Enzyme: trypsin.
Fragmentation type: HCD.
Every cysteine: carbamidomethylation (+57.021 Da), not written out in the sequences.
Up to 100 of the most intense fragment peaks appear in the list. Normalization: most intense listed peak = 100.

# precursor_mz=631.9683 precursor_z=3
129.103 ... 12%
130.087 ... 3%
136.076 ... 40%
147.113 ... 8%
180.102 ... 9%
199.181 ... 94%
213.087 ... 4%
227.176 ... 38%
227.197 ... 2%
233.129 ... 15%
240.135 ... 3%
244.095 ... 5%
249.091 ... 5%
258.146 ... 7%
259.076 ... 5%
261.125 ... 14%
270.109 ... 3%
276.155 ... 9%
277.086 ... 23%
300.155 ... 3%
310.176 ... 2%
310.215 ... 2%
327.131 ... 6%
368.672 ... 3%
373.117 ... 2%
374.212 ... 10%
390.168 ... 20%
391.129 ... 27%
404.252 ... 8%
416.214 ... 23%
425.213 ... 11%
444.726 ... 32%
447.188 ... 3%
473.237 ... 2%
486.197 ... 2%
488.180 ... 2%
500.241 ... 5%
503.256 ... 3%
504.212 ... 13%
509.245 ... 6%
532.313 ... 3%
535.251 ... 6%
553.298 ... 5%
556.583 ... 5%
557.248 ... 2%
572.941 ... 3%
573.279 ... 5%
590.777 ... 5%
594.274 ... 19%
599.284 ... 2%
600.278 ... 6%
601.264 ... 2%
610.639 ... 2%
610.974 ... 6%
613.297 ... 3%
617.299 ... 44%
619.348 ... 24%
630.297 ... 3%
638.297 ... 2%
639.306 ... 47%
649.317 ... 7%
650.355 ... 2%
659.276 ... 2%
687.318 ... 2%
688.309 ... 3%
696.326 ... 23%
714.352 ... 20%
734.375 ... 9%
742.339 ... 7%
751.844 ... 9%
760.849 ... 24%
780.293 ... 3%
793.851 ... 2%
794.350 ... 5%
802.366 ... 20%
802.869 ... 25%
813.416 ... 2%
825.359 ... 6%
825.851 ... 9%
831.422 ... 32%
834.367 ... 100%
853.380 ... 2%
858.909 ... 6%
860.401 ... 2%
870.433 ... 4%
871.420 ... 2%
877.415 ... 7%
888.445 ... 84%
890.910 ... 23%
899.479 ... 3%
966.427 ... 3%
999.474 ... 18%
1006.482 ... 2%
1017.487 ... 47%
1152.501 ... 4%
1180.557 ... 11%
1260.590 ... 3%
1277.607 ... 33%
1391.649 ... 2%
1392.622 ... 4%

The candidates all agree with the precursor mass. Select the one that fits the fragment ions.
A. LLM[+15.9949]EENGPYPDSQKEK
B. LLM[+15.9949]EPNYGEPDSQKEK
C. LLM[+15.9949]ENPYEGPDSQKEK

Option C, LLM[+15.9949]ENPYEGPDSQKEK.

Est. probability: 99%
Peak identities:
* 129.10 = y1-H2O+
* 130.09 = y1-NH3+
* 136.08 = Y immonium
* 147.11 = y1+
* 199.18 = a2+
* 213.09 = int(PD)
* 227.18 = b2+
* 244.10 = int(EN)
* 249.09 = int(M[+15.9949]E-CO)
* 258.15 = y2-H2O+
* 259.08 = int(M[+15.9949]E-H2O)
* 261.13 = int(LM[+15.9949])
* 270.11 = int(GPD)
* 276.16 = y2+
* 277.09 = int(M[+15.9949]E)
* 310.18 = y5++
* 310.22 = b3-CH4SO+
* 373.12 = int(M[+15.9949]EN-H2O)
* 374.21 = b3+
* 390.17 = int(LM[+15.9949]E)
* 391.13 = int(M[+15.9949]EN)
* 404.25 = y3+
* 416.21 = y7++
* 444.73 = y8++
* 447.19 = int(PYEG)
* 473.24 = int(SQKE)
* 488.18 = int(M[+15.9949]ENP)
* 500.24 = y9-H2O++
* 503.26 = b4+
* 504.21 = int(LM[+15.9949]EN)
* 509.25 = y9++
* 532.31 = y4+
* 553.30 = b5-CH4SO+
* 556.58 = y14+++
* 590.78 = y10++
* 594.27 = y15+++
* 599.28 = b5-H2O+
* 600.28 = b5-NH3+
* 610.64 = precursor-CH4SO+++
* 617.30 = b5+
* 619.35 = y5+
* 630.30 = y11-H2O++
* 639.31 = y11++
* 650.36 = b6-CH4SO+
* 687.32 = y12-H2O++
* 696.33 = y12++
* 714.35 = b6+
* 734.38 = y6+
* 751.84 = y13-H2O++
* 760.85 = y13++
* 802.37 = y14-CH4SO++
* 802.87 = y14-CH4SO++ isotope
* 813.42 = y7-H2O+
* 825.36 = y14-H2O++
* 825.85 = y14-NH3++
* 831.42 = y7+
* 834.37 = y14++
* 858.91 = y15-CH4SO++
* 870.43 = y8-H2O+
* 871.42 = y8-NH3+
* 877.42 = b7+
* 888.45 = y8+
* 890.91 = y15++
* 999.47 = y9-H2O+
* 1017.49 = y9+
* 1180.56 = y10+
* 1260.59 = y11-NH3+
* 1277.61 = y11+
* 1391.65 = y12+